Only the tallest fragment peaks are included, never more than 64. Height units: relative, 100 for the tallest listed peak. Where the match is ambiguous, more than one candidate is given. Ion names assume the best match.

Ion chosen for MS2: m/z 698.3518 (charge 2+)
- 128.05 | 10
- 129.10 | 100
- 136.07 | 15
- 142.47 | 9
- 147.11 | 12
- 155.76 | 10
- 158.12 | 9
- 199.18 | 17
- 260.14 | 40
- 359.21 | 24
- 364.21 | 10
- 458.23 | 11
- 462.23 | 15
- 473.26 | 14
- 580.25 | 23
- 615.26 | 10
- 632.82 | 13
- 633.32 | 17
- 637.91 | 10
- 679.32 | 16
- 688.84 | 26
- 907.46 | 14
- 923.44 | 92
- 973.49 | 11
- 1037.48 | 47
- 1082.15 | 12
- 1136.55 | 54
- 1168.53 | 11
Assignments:
mz,ion
129.10,y1-H2O
147.11,y1
260.14,b2
359.21,b3
458.23,int. VNPF
462.23,y9²⁺
473.26,b4
580.25,y6
632.82,y12²⁺
633.32,y12²⁺ isotope
679.32,y7
923.44,y9
973.49,b9-NH3
1037.48,y10
1136.55,y11
Match: MKVNPFVSSDSGK (99%)
Calculated monoisotopic mass: 1394.6864 Da | Error: +1.9 ppm | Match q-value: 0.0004 | Protein: Large ribosomal subunit protein uL24 (rpl-26, Q19869) | Protein positions: 1-13 | Organism: Caenorhabditis elegans | Neutral mass: 1394.689 Da | Order taken from the database: P5-F6, S8-G12

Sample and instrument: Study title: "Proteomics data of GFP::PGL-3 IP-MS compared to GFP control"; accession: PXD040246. This sample is of Caenorhabditis elegans origin. Sample details: material: embryos; treatment: heat stress (26 °C); extract: GFP-Trap immunoprecipitation. Proteins were proteolysed with trypsin. Acquisition details: instrument Orbitrap Exploris 480, fragmentation HCD.